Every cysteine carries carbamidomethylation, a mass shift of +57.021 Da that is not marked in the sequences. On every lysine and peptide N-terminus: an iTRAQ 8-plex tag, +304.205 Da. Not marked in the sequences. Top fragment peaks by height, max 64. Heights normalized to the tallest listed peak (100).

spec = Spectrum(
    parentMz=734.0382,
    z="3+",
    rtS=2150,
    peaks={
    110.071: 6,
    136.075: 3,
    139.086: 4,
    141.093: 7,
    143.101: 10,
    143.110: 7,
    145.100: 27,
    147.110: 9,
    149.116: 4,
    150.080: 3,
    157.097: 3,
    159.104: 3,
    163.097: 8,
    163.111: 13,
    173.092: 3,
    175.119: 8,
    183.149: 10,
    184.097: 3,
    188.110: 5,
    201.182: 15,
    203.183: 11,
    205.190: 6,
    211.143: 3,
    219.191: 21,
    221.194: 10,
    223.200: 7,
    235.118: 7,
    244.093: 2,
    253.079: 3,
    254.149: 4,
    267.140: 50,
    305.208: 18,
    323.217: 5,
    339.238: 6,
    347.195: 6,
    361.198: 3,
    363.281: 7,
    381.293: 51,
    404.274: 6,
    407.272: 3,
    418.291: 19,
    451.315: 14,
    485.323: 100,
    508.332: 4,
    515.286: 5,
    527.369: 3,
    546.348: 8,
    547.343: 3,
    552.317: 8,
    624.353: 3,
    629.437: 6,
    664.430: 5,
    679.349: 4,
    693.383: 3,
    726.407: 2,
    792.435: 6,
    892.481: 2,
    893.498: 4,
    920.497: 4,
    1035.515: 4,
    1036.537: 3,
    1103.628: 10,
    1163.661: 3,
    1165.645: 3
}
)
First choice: LQM(ox)AQSDAN(deam)QINNLYR
Confidence: moderate, 80%
Competing matches: LQM(ox)AQSDANQINNLYR picked at isotope +1 - very low, 5%
Either deamidation, or the instrument picked a heavier isotope.
Interpreted peaks for the first candidate: {"immonium Y": 136.075, "y1": 175.119, "b1": 418.291, "b2": 546.348, "y5": 679.349, "b3": 693.383, "y6": 792.435, "b5": 892.481, "y7": 920.497, "y8": 1035.515}

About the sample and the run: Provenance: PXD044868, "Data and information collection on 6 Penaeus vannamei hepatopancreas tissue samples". The sample is from Penaeus vannamei. Experimental condition: material: hepatopancreas; treatment: white spot syndrome virus infection; time: 12 h post infection. The digest was prepared with trypsin. For these measurements the instrument was Q Exactive HF.